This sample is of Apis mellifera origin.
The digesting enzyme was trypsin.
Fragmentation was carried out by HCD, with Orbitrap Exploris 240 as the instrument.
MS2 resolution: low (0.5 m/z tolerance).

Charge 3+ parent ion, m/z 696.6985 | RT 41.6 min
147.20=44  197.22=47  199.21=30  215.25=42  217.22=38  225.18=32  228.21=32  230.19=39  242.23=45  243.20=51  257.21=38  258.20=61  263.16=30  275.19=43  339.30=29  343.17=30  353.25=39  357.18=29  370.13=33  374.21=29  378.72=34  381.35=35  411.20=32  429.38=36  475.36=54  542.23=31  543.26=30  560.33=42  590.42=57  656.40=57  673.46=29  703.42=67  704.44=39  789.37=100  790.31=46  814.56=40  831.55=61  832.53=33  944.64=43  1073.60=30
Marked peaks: y1+ 147.20, y2+ 275.19, y3+ 374.21, y4+ 475.36, y5+ 590.42, y6+ 703.42, y7+ 831.55, y8+ 944.64, y9+ 1073.60, b5+ 560.33, b6+ 673.46, y2-H2O+ 257.21, y3-NH3+ 357.18, b6-NH3+ 656.40, y6+ 13C 704.44, y7+ 13C 832.53
Peptide matches:
- QSTENITQLEIQLDTVQK (99%)
Mods: none
Cleavages seen: 11 of 17
Protein match: Kinectin isoform X1 (LOC409414, A0A7M7L2R2)
Protein positions: 654-671
Organism: Apis mellifera